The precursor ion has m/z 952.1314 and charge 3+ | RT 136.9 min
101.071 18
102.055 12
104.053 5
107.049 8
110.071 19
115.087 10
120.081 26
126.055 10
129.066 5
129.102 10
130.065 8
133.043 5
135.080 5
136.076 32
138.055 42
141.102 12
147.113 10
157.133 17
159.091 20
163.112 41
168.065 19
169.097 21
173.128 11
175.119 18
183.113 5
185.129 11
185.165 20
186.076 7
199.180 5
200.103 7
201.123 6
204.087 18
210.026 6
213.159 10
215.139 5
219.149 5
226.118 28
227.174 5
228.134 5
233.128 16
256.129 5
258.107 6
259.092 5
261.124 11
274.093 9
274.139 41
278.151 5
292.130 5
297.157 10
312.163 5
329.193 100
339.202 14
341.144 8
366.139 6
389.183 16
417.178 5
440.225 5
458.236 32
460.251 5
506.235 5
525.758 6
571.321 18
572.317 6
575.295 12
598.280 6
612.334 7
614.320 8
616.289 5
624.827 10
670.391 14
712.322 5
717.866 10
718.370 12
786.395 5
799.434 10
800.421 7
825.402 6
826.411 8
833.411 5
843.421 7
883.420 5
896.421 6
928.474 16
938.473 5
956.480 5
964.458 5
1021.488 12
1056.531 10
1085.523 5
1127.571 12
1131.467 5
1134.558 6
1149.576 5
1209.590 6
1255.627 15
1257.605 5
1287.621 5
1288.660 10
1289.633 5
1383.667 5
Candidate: ESAASGLGGLLEEEGAGAGAAQEEVLEPGR
Match probability: 90%
Mods: none
Formula: C118H192N34O48
Calculated monoisotopic mass: 2853.3628 Da
Precursor mass error: +3.3 ppm
Intensity explained: 29%
Protein match: 182 kDa tankyrase-1-binding protein (TNKS1BP1, Q9C0C2)
Residues: 1472-1501
Observed mass: 2853.372 Da
Assignments:
mz,ion
101.071,imm(Q)
102.055,a1+
175.119,y1+
200.103,internal AGA
228.134,internal GLG
258.107,internal EGA
312.163,y3-NH3+
329.193,y3+
341.144,b4-H2O+
440.225,y4-H2O+
458.236,y4+
571.321,y5+
598.280,b7-H2O+
616.289,b7+
670.391,y6+
712.322,b9-H2O+
799.434,y7+
843.421,b10+
928.474,y8+
1056.531,y9+
1127.571,y10+
1255.627,y12+

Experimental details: Material from Homo sapiens was analysed. The peptides result from digestion with trypsin. Note that fragmentation was by HCD.